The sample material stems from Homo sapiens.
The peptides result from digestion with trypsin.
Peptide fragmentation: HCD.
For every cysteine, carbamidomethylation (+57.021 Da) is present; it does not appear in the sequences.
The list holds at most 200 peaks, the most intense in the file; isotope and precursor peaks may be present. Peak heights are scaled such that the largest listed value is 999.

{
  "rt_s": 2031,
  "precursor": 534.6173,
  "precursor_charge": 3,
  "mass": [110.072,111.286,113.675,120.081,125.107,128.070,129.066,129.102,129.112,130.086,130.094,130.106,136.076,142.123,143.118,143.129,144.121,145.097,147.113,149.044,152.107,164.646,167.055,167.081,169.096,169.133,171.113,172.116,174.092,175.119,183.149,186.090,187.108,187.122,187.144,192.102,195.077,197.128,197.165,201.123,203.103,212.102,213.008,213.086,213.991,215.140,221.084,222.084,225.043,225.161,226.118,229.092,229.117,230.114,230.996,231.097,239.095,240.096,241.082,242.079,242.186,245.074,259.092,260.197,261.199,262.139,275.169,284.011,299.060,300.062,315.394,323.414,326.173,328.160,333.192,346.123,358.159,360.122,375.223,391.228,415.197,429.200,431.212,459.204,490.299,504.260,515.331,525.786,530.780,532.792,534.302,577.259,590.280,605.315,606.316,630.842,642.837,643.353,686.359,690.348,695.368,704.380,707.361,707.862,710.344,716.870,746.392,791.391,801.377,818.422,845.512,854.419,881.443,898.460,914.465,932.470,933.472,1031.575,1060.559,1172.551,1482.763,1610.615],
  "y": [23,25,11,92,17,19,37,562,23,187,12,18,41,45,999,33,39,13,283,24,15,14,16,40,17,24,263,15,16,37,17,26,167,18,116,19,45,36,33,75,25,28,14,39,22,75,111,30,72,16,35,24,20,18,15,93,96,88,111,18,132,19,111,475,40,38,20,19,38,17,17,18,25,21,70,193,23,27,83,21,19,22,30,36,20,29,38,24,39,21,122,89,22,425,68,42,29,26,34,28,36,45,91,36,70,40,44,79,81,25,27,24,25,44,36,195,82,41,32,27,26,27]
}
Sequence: AVEELKNNVTEDIK (prob. 0.99)
PTMs: none; Calculated mass: 1600.8308 Da; Precursor mass error: -0.5 ppm; Explained intensity: 62%; Protein match: Nesprin-2 (SYNE2, Q8WXH0); Position in protein: 899-912; Measured neutral mass: 1600.830 Da; Order not shown by the fragments: A1-V2
Fragment matches: 129.102 [y(1)-H2O], 130.086 [y(1)-NH3], 143.118 [a(2)], 144.121 [a(2) 13C], 147.113 [y(1)], 171.113 [b(2)], 172.116 [b(2) 13C], 201.123 [internal-VT], 203.103 [internal-TE-CO], 213.086 [internal-TE-H2O], 229.092 [internal-NN], 229.117 [internal-VE], 231.097 [internal-TE], 241.082 [internal-EE-H2O], 242.186 [y(2)-H2O], 245.074 [internal-ED], 259.092 [internal-EE], 260.197 [y(2)], 261.199 [y(2) 13C], 328.160 [internal-NNV], 346.123 [internal-TED], 358.159 [internal-VEE], 375.223 [y(3)], 429.200 [b(4)], 504.260 [y(4)], 530.780 [y(9)++], 605.315 [y(5)], 606.316 [y(5) 13C], 642.837 [y(11)-H2O++], 686.359 [y(6)-H2O], 704.380 [y(6)], 707.361 [y(12)-H2O++], 707.862 [y(12)-H2O++ 13C], 818.422 [y(7)], 881.443 [b(8)-NH3], 898.460 [b(8)], 914.465 [y(8)-H2O], 932.470 [y(8)], 933.472 [y(8) 13C], 1060.559 [y(9)]